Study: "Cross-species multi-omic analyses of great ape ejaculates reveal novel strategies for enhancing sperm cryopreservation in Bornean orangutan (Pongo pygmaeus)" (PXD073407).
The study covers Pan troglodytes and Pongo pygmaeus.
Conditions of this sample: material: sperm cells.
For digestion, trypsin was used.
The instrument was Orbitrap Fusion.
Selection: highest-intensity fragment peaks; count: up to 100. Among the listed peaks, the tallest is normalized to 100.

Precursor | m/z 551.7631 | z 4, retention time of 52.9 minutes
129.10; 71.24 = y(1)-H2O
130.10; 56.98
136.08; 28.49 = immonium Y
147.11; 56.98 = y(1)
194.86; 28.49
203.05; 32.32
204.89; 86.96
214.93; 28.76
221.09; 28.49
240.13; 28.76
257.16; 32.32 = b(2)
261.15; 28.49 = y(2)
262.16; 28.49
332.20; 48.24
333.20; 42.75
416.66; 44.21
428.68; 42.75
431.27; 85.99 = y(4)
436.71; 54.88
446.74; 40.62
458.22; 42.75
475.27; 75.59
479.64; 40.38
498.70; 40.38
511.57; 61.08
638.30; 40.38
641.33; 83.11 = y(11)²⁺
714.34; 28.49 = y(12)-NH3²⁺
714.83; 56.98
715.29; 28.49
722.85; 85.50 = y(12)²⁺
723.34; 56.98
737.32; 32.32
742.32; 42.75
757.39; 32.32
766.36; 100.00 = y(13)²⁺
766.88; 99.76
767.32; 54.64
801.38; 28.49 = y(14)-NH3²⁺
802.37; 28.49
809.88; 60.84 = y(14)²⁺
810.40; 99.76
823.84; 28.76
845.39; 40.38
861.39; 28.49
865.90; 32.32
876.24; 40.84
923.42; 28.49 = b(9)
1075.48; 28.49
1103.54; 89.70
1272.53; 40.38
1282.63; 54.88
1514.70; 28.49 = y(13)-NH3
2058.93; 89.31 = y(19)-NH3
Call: KQGGSQSSYVLQTEELVANK and a calcium ion in place of two protons (+37.947 Da), position not fixed by the fragments
Est. probability: 0.40
Also possible: -